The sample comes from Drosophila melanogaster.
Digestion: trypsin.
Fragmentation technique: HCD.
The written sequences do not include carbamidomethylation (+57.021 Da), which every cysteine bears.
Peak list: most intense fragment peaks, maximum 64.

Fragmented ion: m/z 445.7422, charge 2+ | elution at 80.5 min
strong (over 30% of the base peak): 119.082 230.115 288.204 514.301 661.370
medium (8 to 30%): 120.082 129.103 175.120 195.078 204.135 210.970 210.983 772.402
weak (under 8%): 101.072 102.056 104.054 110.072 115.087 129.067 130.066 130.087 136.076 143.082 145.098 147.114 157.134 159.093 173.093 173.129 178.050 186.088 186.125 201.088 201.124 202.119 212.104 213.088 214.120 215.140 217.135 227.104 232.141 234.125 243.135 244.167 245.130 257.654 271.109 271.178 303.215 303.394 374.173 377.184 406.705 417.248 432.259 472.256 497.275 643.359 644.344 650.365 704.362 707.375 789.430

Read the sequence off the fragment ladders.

The uncharged mass of the precursor at m/z 445.7422 (2+) is 889.470 Da.

The y series goes from the C-terminus, and its starting value is water plus a proton (19.018):
y1 175.120: +156.102 = R
y2 288.204: +113.084 = L/I
y3 417.248: +129.044 = E
y4 514.301: +97.053 = P
y5 661.370: +147.069 = F
y6 789.430: +128.060 = Q
From: last y ion; to: whole peptide (MH+); difference: 101.05 = T

For the b series, read from the N-terminus and start from a proton (1.007):
b2 230.115: +229.108 = a mass that would fit Q + T
b3 377.184: +147.069 = F

TQFPEIR is the matched peptide, and its calculated mass is 889.466 Da. The masses do not tell L from I, so that choice is not read from the ladders.

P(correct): 0.99
Interpreted peaks:
y1 175.120
y2 288.204
y3 417.248
y4 514.301
y4^2+ 257.654
y5 661.370
y6 789.430
b2 230.115
b3 377.184
y2-NH3 271.178
y4-NH3 497.275
y5-H2O 643.359
y5-NH3 644.344
y6-NH3 772.402
b2-H2O 212.104
b2-NH3 213.088
a2 202.119
int. EI-CO 215.140
int. FP-CO 217.135
int. PE 227.104
int. EI 243.135
int. FP 245.130
int. FPE 374.173
imm(Q) 101.072
imm(E) 102.056
imm(F) 120.082